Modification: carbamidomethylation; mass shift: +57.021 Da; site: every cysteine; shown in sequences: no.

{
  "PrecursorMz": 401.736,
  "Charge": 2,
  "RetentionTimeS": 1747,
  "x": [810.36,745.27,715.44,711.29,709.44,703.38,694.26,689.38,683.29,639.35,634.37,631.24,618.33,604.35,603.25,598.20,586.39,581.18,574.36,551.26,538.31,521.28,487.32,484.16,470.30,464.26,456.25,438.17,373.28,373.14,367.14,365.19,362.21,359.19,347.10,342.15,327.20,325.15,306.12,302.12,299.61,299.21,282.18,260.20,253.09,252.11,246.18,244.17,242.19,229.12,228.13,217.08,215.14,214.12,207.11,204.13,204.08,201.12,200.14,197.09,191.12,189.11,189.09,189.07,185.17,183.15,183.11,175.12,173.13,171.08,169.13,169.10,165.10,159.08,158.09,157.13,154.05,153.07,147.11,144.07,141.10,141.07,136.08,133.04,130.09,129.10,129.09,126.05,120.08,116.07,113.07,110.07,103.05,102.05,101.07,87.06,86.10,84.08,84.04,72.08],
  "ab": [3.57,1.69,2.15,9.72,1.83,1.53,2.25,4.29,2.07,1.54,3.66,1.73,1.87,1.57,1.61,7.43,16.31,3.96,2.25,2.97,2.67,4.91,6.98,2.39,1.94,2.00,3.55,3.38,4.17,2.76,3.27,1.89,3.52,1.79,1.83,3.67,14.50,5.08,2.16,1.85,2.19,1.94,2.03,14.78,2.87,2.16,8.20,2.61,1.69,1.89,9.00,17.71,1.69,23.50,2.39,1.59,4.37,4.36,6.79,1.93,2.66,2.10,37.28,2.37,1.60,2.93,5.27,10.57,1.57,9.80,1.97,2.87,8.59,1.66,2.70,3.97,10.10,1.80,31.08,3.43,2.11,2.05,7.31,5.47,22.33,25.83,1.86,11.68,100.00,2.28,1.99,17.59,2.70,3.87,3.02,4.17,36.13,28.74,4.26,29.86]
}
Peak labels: 147.11 y1 +K, 260.20 y2 +L, 373.28 y3 +I, 487.32 y4 +N, 244.17 y4²⁺, 586.39 y5 +V, 715.44 y6 +E, 217.08 b2 +SE, 129.10 y1-H2O, 130.09 y1-NH3, 242.19 y2-H2O, 470.30 y4-NH3, 189.09 a2, 327.20 VNI internal, 456.25 EVNI internal, 72.08 imm(V), 84.04 imm(E-H2O), 84.08 imm(K-NH3), 86.10 imm(L/I), 87.06 imm(N), 102.05 imm(E)
Sequence: SEVNILK (0.99)
Chemical formula: C35H63N9O12; Intensity explained: 43%; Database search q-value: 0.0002; Source protein: non-specific serine/threonine protein kinase (TGME49_235750, A0A125YXB2); Position in protein: 81-87; Taxon: Toxoplasma gondii; Measured neutral mass: 801.457 Da

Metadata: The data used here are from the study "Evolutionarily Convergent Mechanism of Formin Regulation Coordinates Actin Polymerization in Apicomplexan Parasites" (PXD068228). The sample was prepared from Toxoplasma gondii ME49. Experimental condition: strain: ME49; extract: in-gel tryptic digest. Digestion: trypsin. Instrument for these spectra: Orbitrap Eclipse.